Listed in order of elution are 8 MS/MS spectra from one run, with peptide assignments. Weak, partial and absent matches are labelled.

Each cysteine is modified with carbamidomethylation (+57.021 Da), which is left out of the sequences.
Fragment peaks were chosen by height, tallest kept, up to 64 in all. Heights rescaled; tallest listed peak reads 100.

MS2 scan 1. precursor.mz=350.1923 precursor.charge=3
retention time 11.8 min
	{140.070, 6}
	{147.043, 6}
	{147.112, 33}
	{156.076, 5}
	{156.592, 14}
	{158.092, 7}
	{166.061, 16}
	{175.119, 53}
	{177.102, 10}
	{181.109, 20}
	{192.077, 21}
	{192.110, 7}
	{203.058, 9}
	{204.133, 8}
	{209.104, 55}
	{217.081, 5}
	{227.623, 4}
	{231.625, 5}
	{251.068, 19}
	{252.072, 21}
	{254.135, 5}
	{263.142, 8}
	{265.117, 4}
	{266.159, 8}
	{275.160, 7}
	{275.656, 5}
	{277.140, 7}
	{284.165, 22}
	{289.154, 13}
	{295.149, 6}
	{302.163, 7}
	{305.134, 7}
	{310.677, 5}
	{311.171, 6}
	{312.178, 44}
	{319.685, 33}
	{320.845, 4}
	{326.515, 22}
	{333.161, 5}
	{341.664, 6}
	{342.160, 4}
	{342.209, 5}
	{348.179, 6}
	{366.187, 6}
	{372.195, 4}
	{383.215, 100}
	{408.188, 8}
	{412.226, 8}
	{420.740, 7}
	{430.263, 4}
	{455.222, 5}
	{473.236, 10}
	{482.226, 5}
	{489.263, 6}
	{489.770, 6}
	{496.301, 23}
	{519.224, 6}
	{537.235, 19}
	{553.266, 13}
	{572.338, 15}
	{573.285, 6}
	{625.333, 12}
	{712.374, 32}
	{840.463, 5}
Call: AHKSEIAHR (prob. 99%)
Formula: C44H73N17O13 | Monoisotopic mass: 1047.5574 Da | Precursor mass error: -2.2 ppm | Bonds covered: 8 of 8 | Precursor neutral mass: 1047.555 Da
Ions assigned: y2²⁺ 156.592; y1-NH3 158.092; y1 175.119; a2 181.109; y3²⁺ 192.110; b2 209.104; internal SE 217.081; internal HK 266.159; b5²⁺ 277.140; y2-NH3 295.149; y2 312.178; y8³⁺ 326.515; y6-NH3²⁺ 348.179; y3-NH3 366.187; y3 383.215; y7-NH3²⁺ 412.226; y7²⁺ 420.740; y8²⁺ 489.263; y4 496.301; b5 553.266; y5 625.333; y6 712.374; y7 840.463

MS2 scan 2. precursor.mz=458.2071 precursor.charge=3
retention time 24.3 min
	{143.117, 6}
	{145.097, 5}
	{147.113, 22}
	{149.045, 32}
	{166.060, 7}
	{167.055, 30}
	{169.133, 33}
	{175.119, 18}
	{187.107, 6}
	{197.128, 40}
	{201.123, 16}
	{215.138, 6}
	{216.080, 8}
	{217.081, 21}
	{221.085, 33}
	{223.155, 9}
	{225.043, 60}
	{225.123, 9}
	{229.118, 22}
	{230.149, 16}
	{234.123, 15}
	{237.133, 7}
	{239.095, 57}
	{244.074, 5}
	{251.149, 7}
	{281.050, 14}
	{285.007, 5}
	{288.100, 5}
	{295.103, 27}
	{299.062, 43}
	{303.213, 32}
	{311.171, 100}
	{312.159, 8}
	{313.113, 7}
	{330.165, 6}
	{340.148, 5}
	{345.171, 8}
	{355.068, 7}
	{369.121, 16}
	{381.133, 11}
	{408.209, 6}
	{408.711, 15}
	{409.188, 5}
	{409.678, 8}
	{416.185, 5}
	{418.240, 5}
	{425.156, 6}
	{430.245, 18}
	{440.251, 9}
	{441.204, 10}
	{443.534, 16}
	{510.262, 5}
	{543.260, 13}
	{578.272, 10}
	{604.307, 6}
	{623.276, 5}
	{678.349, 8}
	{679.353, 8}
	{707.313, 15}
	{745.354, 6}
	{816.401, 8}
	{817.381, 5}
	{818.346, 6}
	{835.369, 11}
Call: [+26.0157]-TCHIQECDKR (prob. 35%) or anything else (prob. 65%)
Precursor neutral mass: 1371.599 Da
Ions assigned: y1 175.119; b2 288.100; y2 303.213; y6-H2O²⁺ 409.188; y6-NH3²⁺ 409.678; y3 418.240; b3 425.156; y8²⁺ 543.260; y4 578.272; y9²⁺ 623.276; y5 707.313; y6-NH3 818.346; y6 835.369

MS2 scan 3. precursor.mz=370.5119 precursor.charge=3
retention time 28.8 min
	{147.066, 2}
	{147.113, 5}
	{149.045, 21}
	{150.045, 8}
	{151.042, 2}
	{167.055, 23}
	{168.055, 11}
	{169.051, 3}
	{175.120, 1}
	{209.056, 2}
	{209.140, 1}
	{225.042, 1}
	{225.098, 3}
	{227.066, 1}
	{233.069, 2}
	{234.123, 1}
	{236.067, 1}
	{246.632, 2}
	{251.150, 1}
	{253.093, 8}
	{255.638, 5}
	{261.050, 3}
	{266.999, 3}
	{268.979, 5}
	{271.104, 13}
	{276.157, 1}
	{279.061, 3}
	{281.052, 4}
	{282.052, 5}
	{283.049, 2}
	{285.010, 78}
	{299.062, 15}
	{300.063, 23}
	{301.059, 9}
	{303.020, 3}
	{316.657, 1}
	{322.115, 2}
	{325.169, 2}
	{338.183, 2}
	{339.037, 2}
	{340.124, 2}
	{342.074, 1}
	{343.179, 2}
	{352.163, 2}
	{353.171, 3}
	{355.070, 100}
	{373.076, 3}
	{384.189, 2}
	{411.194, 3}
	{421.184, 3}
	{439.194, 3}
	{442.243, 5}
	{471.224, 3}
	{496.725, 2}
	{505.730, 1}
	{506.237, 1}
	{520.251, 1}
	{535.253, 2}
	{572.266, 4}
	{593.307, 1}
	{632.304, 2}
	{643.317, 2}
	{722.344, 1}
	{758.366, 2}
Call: VDHSVTSLHD (prob. 90%)
Formula: C46H72N14O18 | Monoisotopic mass: 1108.5149 Da | Precursor mass error: -0.9 ppm | Bonds covered: 7 of 9 | Precursor neutral mass: 1108.514 Da
Ions assigned: y2-H2O 253.093; y2 271.104; b3 352.163; y3 384.189; b4-H2O 421.184; b4 439.194; y4 471.224; y9-H2O²⁺ 496.725; y9²⁺ 505.730; y9²⁺ 13C 506.237; b5-H2O 520.251; y5 572.266; y7 758.366

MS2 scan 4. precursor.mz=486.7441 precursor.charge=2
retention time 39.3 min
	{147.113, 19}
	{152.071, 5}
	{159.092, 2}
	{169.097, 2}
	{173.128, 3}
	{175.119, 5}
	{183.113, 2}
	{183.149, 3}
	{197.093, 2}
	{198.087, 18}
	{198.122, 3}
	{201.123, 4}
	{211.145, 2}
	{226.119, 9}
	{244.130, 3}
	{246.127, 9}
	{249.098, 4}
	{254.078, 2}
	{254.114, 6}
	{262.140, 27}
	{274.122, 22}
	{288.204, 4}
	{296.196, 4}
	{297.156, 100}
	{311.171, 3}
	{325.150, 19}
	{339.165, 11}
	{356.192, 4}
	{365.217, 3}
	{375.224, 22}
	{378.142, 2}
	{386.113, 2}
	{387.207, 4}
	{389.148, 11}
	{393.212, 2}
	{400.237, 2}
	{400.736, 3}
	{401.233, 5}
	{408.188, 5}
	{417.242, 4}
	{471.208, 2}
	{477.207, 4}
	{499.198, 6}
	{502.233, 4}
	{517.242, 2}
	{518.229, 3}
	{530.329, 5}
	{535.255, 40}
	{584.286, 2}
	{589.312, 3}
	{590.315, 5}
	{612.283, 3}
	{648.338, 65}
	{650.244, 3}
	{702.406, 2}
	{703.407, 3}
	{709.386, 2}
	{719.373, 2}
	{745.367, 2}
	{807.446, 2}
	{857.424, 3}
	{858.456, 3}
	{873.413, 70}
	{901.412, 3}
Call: VD[-18.0106]GALCLDK (prob. 90%)
Formula: C41H69N11O14S | Monoisotopic mass: 971.4746 Da | Precursor mass error: -1.0 ppm | Bonds covered: 8 of 8 | Precursor neutral mass: 971.474 Da
Ions assigned: y1 147.113; a2 169.097; b2 197.093; a3 226.119; y2-H2O 244.130; internal LC-CO 246.127; b3 254.114; y2 262.140; internal LC 274.122; a4 297.156; b4 325.150; internal D[-18.0106]GAL 339.165; y3 375.224; internal LCL 387.207; internal CLD 389.148; internal LCLD 502.233; y4-H2O 517.242; y4-NH3 518.229; y4 535.255; y5 648.338; y6 719.373; y8 873.413

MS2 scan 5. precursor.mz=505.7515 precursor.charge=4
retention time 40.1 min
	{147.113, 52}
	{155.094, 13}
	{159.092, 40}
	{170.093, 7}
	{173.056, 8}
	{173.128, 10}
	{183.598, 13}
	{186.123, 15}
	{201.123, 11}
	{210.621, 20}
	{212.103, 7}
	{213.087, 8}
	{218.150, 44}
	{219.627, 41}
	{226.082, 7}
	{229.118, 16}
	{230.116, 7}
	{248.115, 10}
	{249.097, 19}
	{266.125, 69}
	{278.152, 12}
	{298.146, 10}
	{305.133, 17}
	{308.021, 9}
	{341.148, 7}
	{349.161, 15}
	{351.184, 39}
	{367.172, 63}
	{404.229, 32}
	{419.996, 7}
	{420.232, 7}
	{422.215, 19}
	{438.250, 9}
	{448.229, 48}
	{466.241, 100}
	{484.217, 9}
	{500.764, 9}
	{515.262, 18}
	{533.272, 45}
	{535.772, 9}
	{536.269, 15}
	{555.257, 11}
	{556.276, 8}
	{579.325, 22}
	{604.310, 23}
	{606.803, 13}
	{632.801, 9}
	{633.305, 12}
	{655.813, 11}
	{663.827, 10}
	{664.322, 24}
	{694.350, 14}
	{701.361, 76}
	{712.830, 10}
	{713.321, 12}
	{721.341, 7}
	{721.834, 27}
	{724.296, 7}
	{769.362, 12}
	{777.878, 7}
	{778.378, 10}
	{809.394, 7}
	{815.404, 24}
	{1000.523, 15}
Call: HQTVLDNTE[-18.0106]GKNPAEWAK (prob. 70%) or HQTVLDNT[-18.0106]EGKNPAEWAK (prob. 20%)
Same sequence; the site is what is uncertain.
Precursor neutral mass: 2018.977 Da
Ions assigned for the first candidate: y1 147.113; W immonium 159.092; internal GK 186.123; y2-NH3 201.123; internal NP 212.103; internal TE[-18.0106] 213.087; y2 218.150; internal LD 229.118; b2-H2O 248.115; b2-NH3 249.097; b2 266.125; b3-H2O 349.161; y6²⁺ 351.184; b3 367.172; y3 404.229; b4-H2O 448.229; b4 466.241; internal PAEW 484.217; y9²⁺ 500.764; y4-H2O 515.262; y4 533.272; internal PAEWA 555.257; y10²⁺ 556.276; b5 579.325; y5 604.310; y11²⁺ 606.803; y12²⁺ 663.827; b6 694.350; y6 701.361; y13-NH3²⁺ 712.830; y13²⁺ 721.341; y14-NH3²⁺ 769.362; y14²⁺ 777.878; y14²⁺ 13C 778.378; y7 815.404; y9 1000.523

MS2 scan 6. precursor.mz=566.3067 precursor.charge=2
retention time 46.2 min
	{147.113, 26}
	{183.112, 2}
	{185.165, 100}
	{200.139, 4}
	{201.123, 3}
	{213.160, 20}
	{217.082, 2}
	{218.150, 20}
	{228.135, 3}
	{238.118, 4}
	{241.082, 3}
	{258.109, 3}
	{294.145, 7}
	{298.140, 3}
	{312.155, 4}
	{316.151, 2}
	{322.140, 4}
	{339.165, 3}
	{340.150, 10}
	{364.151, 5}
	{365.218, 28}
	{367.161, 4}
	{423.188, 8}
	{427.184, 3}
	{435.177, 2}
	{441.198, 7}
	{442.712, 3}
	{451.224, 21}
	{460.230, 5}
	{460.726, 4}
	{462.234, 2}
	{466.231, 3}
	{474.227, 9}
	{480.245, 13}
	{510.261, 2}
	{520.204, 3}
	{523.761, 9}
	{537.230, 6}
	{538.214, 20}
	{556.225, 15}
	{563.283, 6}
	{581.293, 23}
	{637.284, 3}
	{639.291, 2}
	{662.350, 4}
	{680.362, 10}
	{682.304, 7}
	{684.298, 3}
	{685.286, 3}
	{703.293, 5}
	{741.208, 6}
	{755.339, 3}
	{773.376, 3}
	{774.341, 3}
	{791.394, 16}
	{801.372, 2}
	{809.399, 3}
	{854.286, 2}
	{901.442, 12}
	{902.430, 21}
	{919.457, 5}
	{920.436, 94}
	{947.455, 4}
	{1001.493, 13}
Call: LVQE[-18.0106]VTDFAK (prob. 90%)
Formula: C52H82N12O16 | Monoisotopic mass: 1130.5972 Da | Precursor mass error: +1.5 ppm | Bonds covered: 8 of 9 | Precursor neutral mass: 1130.599 Da
Ions assigned: y1 147.113; a2 185.165; y2-H2O 200.139; y2-NH3 201.123; b2 213.160; internal TD 217.082; y2 218.150; internal VQ 228.135; internal E[-18.0106]VT-H2O 294.145; internal VTD-H2O 298.140; internal E[-18.0106]VT 312.155; internal VTD 316.151; internal VQE[-18.0106] 339.165; internal TDF 364.151; y3 365.218; internal E[-18.0106]VTD 427.184; y8-H2O²⁺ 451.224; y8²⁺ 460.230; y4-H2O 462.234; y4 480.245; y5-H2O 563.283; y5 581.293; y6-H2O 662.350; y6 680.362; y7-H2O 773.376; y7 791.394; y8-H2O 901.442; y8-NH3 902.430; y8 919.457; y9-NH3 1001.493

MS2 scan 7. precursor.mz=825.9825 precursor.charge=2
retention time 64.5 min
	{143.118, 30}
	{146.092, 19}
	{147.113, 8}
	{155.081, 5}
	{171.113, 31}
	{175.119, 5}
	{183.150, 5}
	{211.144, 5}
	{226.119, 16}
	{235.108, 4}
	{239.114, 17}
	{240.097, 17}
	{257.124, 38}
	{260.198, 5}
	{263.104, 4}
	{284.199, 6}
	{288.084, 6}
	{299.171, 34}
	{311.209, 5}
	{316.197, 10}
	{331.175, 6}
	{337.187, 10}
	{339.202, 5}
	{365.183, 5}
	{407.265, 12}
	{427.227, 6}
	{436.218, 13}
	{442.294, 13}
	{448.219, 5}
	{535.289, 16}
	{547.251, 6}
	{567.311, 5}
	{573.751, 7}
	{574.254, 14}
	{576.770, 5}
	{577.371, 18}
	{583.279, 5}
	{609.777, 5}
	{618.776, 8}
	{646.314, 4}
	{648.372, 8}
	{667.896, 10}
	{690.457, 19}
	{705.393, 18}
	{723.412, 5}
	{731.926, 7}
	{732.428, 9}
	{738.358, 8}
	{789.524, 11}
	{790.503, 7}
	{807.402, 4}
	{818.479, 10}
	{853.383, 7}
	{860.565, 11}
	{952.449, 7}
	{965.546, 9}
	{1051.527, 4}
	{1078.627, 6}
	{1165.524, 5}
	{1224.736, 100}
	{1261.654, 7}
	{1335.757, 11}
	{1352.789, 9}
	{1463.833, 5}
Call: AVQQPD[-18.0106]GLAVLGIFLK (prob. 85%) or anything else (prob. 15%)
Formula: C78H127N19O20 | Monoisotopic mass: 1649.9505 Da | Precursor mass error: -0.0 ppm | Bonds covered: 10 of 15 | Precursor neutral mass: 1649.950 Da
Ions assigned: a2 143.118; y1 147.113; b2 171.113; internal QP 226.119; internal QQ 257.124; y2 260.198; internal LAV 284.199; b3 299.171; internal PD[-18.0106]GL 365.183; y3 407.265; b4 427.227; internal PD[-18.0106]GLA 436.218; internal PD[-18.0106]GLAV 535.289; y5 577.371; y13-H2O²⁺ 667.896; y6 690.457; y14-H2O²⁺ 731.926; y14-H2O²⁺ 13C 732.428; y7 789.524; y8 860.565; y12 1224.736; y13-NH3 1335.757; y13 1352.789; y14-NH3 1463.833

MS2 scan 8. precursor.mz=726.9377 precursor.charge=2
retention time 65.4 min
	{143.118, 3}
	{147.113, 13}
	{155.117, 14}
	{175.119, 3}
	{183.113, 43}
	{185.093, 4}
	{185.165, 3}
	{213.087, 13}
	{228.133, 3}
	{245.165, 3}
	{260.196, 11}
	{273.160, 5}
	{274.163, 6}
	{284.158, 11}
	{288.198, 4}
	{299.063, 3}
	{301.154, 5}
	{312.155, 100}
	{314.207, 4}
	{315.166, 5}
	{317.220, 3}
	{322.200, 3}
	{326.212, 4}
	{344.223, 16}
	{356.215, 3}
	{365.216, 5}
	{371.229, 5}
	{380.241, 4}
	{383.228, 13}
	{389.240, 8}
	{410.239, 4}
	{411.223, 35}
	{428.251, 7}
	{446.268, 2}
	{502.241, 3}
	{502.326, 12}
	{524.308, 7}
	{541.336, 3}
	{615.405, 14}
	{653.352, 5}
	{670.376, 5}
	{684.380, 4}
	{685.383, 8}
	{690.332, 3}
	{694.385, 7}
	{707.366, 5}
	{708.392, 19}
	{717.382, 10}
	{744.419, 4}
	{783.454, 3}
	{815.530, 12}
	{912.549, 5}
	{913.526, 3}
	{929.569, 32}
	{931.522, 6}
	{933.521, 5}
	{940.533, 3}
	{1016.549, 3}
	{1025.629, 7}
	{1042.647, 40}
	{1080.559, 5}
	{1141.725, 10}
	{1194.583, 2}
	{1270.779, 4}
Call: [+26.0157]-VGEVLNSILLELK (prob. 90%)
Monoisotopic mass: 1451.8599 Da | Precursor mass error: +0.6 ppm | Bonds covered: 10 of 12 | Precursor neutral mass: 1451.861 Da
Ions assigned: y1 147.113; a2 155.117; b2 183.113; internal LN 228.133; y2 260.196; a3 284.158; b3 312.155; internal SIL 314.207; internal LNS 315.166; y3-H2O 371.229; a4 383.228; y3 389.240; b4 411.223; internal LNSI 428.251; y4 502.326; b5 524.308; y5 615.405; b7-H2O 707.366; y7 815.530; y8-NH3 912.549; y8 929.569; y9-NH3 1025.629; y9 1042.647; y10 1141.725; y11 1270.779

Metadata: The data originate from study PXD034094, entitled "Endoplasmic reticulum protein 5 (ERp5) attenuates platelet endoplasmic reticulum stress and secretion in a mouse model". Species: Mus musculus. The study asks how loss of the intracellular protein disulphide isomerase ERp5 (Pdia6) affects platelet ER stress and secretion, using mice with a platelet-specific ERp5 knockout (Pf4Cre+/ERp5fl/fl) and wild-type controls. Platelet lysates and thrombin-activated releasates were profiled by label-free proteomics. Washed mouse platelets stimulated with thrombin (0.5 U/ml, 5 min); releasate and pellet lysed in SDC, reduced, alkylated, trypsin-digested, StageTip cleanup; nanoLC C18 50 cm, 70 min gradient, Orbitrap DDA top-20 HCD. Recorded for this sample: genotype: wild type; material: platelet releasate; treatment: thrombin 0.5 U/ml; time: 5 min; sex: male. The enzyme used for digestion was trypsin. Acquisition details: instrument Q Exactive HF, fragmentation HCD.